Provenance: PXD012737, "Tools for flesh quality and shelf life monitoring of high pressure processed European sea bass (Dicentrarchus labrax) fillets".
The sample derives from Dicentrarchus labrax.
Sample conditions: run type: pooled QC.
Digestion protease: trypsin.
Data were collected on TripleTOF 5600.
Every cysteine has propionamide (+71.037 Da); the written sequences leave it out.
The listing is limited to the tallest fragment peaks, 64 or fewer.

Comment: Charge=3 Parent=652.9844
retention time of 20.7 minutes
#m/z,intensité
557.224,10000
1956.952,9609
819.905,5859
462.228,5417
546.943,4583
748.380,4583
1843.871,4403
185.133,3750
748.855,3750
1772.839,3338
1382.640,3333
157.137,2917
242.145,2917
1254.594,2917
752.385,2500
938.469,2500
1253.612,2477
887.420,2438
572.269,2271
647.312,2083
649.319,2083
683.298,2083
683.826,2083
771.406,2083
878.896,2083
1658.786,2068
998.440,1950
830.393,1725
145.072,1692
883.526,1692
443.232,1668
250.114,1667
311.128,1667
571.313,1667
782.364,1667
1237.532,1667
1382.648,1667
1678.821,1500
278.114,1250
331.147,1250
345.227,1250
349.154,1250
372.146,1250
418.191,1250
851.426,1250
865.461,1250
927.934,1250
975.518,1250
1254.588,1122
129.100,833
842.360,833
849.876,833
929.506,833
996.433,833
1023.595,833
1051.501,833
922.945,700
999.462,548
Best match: LANYIQSDNWYKEANK (confident)
Modifications: none; Chemical formula: C88H129N23O28; Precursor error: -3.3 ppm; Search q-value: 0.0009; Protein: Nebulin (NEB, A0A8C4F3W3); Order not shown by the fragments: S7-N9, Y11-K12, E13-K16
Fragment assignments:
m/z 752.385: y6
m/z 938.469: y7
m/z 1254.588: y10
m/z 1382.640: y11
m/z 1658.786: y13
m/z 1772.839: y14
m/z 1843.871: y15
m/z 462.228: b4
m/z 748.855: b12++
m/z 443.232: y4-H2O
m/z 571.313: y5-H2O
m/z 1237.532: y10-NH3
m/z 683.298: y11-NH3++
m/z 887.420: b8-H2O
m/z 647.312: parent-NH3+++
m/z 1956.952: parent
m/z 349.154: ANY internal